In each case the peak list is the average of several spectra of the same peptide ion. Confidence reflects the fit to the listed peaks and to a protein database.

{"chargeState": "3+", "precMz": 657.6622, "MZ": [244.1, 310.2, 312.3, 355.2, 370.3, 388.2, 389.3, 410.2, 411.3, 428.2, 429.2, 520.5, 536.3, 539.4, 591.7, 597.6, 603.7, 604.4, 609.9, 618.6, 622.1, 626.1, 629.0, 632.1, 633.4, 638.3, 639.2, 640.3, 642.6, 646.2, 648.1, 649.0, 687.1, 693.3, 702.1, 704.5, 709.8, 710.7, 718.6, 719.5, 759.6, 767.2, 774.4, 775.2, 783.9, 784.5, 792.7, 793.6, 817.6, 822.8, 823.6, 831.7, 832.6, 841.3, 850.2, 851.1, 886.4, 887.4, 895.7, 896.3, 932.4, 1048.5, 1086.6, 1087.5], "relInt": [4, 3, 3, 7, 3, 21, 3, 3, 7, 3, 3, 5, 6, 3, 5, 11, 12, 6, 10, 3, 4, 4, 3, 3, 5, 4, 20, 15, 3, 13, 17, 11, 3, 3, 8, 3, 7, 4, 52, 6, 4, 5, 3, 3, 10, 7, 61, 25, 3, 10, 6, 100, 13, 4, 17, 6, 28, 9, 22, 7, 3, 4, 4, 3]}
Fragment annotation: y2 +KY (310.2) | y4 +PE (536.3) | y8 (932.4) | y11 2+ +HFR (687.1) | y13 2+ +PN (792.7) | y14 2+ +D (850.2) | b4 (388.2) | b9 2+ (520.5) | b11 2+ +PE (633.4) | b13 2+ +GL (718.6) | b15 2+ +PE (831.7) | b16 2+ +K (895.7) | b16 3+ (597.6) | b16-H2O 2+ (886.4) | b15-H2O 2+ or b15-NH3 2+ (822.8) | b4 isotope (389.3)
Sequences that fit:
  SGKDPNHFRPEGLPEKY (99%)
Elemental formula: C88H131N25O27 | Calculated mass: 1969.9646 Da | Stretches of unproven order: S1-K3, P5-N6, H7-R9, P10-E11, G12-L13, P14-E15

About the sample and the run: The biological material was derived from Rattus norvegicus. Fragmented using CID. Fragments were measured at unit resolution, so match them within 0.5 m/z.